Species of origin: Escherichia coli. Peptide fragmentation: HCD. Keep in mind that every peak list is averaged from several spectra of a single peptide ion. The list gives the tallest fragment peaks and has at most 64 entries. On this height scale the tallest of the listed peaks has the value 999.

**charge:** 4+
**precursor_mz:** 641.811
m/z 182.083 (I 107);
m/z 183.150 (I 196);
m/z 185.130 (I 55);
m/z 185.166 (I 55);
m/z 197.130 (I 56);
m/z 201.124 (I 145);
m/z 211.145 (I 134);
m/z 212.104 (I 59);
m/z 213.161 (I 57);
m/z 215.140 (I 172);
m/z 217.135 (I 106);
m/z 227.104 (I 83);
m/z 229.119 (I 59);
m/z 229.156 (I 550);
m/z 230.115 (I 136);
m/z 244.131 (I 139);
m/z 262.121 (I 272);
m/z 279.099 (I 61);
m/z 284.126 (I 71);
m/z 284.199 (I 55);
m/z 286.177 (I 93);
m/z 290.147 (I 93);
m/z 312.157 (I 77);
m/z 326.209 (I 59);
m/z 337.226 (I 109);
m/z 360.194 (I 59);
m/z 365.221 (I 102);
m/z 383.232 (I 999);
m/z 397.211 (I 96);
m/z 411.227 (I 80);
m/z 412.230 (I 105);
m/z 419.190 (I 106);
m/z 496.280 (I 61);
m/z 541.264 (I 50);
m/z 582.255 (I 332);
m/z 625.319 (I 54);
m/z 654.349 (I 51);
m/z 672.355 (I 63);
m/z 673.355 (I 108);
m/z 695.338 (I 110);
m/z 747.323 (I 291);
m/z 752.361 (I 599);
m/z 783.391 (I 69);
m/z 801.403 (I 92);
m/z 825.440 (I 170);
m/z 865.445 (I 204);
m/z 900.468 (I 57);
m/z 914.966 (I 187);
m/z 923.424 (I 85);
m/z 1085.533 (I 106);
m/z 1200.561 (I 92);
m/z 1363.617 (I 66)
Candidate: SALTEGLEVMGIYDGYLGLYEDR - 0.99
PTMs: none | Elemental formula: C114H174N26O39S | Calculated monoisotopic mass: 2563.2152 Da | Share of listed intensity explained: 30% | Bonds covered: 12 of 22 | Protein: ATP-dependent 6-phosphofructokinase isozyme 1 (pfkA, P0A796) | Residues: 27-49 | Stretches of unproven order: S1-L7, M10-I12, G15-Y16, D22-R23
Explained peaks:
284.199  internal-LGL
286.177  internal-ALT
290.147  y2
419.190  y3
541.264  b6-18
582.255  y4
654.349  b7-18
672.355  b7
695.338  y5
752.361  y6
783.391  b8-18
801.403  b8
865.445  y7
900.468  b9
1085.533  y9
1200.561  y10
1363.617  y11